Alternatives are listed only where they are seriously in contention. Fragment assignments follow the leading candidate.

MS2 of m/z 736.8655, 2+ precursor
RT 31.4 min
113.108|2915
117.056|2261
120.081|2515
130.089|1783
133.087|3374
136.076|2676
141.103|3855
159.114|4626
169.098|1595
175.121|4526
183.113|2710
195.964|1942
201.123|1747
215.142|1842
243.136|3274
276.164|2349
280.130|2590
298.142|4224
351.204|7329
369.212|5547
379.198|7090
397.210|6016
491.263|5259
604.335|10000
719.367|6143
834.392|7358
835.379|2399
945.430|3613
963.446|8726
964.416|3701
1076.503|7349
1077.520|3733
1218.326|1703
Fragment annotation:
175.121,y1
183.113,a2
201.123,int(LS)
243.136,int(LE)
276.164,y2
280.130,b3-H2O
298.142,b3
369.212,a4
379.198,b4-H2O
397.210,b4
491.263,y4
604.335,y5
719.367,y6
834.392,y7
945.430,y8-H2O
963.446,y8
1076.503,y9
Top hit: [Gln->pyro-Glu]-QVSVLEDDLSQTR (confident)
Modified residues: cyclisation to pyroglutamate on the N-terminus | Backbone bonds with an ion: 9 of 12 | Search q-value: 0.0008 | Source protein: Nuclear distribution protein nudE-like 1 (Ndel1, Q9ERR1) | Location: 93-105 | Precursor neutral mass: 1471.716 Da

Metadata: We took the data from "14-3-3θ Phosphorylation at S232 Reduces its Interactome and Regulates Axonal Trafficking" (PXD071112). Species sampled: Mus musculus. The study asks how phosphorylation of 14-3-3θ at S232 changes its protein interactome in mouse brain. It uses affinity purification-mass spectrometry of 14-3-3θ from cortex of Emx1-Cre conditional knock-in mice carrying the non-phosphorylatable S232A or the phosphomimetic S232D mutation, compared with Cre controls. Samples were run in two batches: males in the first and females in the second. Sample details: material: cerebral cortex; genotype: Cre control; sex: male; time: 3 months of age; extract: anti-14-3-3θ immunoprecipitation. Protein digestion was performed with trypsin. The measurements used LTQ Orbitrap Velos as the mass spectrometer and HCD for fragmentation.